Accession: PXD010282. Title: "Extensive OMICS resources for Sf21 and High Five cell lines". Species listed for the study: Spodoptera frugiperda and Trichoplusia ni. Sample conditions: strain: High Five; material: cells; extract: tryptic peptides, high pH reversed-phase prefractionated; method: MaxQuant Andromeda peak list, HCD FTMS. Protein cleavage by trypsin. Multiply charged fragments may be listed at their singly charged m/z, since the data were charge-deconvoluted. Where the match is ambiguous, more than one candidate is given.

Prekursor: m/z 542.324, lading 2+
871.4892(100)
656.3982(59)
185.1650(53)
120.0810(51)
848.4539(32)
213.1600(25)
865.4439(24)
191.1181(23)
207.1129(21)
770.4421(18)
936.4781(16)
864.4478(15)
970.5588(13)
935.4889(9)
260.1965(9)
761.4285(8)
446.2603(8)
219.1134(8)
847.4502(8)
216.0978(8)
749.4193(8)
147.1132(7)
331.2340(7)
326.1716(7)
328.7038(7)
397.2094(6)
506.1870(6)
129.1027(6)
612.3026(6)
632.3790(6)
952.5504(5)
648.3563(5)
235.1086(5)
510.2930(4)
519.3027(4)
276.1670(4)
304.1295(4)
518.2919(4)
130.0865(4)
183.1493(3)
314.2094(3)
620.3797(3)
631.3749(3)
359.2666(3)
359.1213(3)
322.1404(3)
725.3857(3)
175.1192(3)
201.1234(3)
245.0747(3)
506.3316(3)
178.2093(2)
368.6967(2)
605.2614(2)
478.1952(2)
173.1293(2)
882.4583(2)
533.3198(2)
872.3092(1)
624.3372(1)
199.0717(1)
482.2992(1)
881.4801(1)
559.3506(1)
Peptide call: IVTNPIDALK 0.99
PTMs: none | Calculated monoisotopic mass: 1082.6336 Da | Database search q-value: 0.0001 | Residues the ladder does not order: none
Explained peaks: 129.1027 = y1-H2O, 130.0865 = y1-NH3, 147.1132 = y1, 173.1293 = internal-VT-CO, 185.1650 = a2, 201.1234 = internal-VT, 213.1600 = b2, 216.0978 = internal-TN, 260.1965 = y2, 314.2094 = b3, 326.1716 = internal-PID, 328.7038 = y6++, 331.2340 = y3, 397.2094 = internal-PIDA, 446.2603 = y4, 510.2930 = internal-PIDAL, 533.3198 = parent-H2O++, 559.3506 = y5, 620.3797 = b6-H2O, 656.3982 = y6, 770.4421 = y7, 871.4892 = y8, 952.5504 = y9-H2O, 970.5588 = y9